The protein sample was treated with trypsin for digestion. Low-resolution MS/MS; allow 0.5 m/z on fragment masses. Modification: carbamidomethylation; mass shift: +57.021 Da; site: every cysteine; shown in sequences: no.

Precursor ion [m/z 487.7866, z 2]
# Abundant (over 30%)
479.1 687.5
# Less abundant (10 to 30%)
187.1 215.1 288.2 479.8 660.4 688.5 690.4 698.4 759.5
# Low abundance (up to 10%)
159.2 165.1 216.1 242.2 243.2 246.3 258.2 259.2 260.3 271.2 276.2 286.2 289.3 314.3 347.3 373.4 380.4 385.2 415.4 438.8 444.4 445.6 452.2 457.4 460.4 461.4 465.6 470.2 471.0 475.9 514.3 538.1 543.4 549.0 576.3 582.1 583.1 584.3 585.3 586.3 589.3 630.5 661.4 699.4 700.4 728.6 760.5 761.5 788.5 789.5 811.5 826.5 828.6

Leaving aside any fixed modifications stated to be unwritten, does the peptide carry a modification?
None to report.

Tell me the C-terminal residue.
Lysine, symbol K.

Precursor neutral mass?
With 1.00728 as the proton mass, (m/z − 1.00728) × 2 = 973.559 Da.

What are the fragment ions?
{"p-H2O^2": 479.1, "y(7)": 687.5, "b(2)": 288.2, "y(7) isotope": 688.5, "y(2) or a(2)": 260.3, "y(8)": 788.5, "y(2)-H2O": 242.2, "y(4)": 444.4, "y(6)": 630.5, "y(8) isotope": 789.5}

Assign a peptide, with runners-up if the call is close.
WTGSVAIIK
Match probability: 99%
Other possibilities: -

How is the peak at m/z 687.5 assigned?
m/z: 687.5 | Ion: y(7) | Description: the last 7 residues (GSVAIIK), charge 1+

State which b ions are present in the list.
b2.